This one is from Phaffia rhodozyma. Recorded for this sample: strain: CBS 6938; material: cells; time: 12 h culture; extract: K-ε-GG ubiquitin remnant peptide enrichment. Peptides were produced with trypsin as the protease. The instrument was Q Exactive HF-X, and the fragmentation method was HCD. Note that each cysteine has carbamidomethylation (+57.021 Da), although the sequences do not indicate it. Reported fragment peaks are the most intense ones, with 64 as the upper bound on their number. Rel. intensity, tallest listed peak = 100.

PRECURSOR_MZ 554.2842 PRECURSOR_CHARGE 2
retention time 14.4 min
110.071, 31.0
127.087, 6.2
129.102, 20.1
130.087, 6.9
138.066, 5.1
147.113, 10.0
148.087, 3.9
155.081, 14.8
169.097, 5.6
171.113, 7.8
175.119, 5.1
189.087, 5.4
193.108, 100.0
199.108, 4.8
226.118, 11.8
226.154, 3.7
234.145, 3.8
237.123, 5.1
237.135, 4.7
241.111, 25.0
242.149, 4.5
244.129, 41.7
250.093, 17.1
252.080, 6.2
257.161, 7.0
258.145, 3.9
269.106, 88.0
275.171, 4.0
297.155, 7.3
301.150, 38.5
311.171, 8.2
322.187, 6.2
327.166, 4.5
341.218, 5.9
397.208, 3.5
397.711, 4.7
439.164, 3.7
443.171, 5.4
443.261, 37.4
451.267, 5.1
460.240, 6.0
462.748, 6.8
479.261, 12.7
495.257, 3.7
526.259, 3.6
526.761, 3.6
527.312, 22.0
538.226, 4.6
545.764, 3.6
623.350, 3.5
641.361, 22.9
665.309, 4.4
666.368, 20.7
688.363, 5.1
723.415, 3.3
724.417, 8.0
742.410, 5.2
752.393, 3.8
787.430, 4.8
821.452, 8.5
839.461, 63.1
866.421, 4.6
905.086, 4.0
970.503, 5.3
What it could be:
#1 HMPTPTPAQK	0.99
Modified residues: none | Monoisotopic mass: 1106.5543 Da | Error: -0.4 ppm | Backbone bonds with an ion: 7 of 9 | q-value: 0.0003 | Measured neutral mass: 1106.554 Da
Ion assignments:
110.071: imm. H
129.102: y1-H2O+
130.087: y1-NH3+
147.113: y1+
241.111: a2+
257.161: y2-H2O+
258.145: y2-NH3+
269.106: b2+
275.171: y2+
297.155: int PAQ
397.208: int PTPT
443.261: y4+
495.257: int PTPAQ
623.350: y6-H2O+
641.361: y6+
665.309: b6+
742.410: y7+
821.452: y8-H2O+
839.461: y8+
970.503: y9+